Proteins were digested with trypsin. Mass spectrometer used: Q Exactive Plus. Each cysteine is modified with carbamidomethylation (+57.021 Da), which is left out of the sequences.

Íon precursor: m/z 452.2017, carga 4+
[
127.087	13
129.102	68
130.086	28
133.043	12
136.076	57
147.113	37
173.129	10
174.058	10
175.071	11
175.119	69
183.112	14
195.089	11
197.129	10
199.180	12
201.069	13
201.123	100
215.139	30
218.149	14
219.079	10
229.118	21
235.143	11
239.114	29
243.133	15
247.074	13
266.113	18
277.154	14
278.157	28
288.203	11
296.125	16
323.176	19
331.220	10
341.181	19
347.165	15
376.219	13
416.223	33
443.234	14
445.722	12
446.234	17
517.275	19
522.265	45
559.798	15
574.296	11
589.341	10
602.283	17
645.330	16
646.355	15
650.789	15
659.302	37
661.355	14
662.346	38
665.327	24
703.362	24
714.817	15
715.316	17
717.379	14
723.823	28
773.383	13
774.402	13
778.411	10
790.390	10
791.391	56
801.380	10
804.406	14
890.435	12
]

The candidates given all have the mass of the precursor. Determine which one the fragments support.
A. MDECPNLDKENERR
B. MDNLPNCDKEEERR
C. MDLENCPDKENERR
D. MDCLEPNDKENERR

C fits best. For the b and y ions, the match counts are 6 for A, 3 for B, 8 for C and 6 for D.

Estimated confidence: firm
Annotation: imm C(cam) = 133.043, y1 = 175.119, a2 = 219.079, b2 = 247.074, y2 = 331.220, int(PDK) = 341.181, y6++ = 416.223, y3-NH3 = 443.234, y8++ = 522.265, y9++ = 602.283, y10-NH3++ = 650.789, y10++ = 659.302, y11-H2O++ = 714.817, y11-NH3++ = 715.316, y11++ = 723.823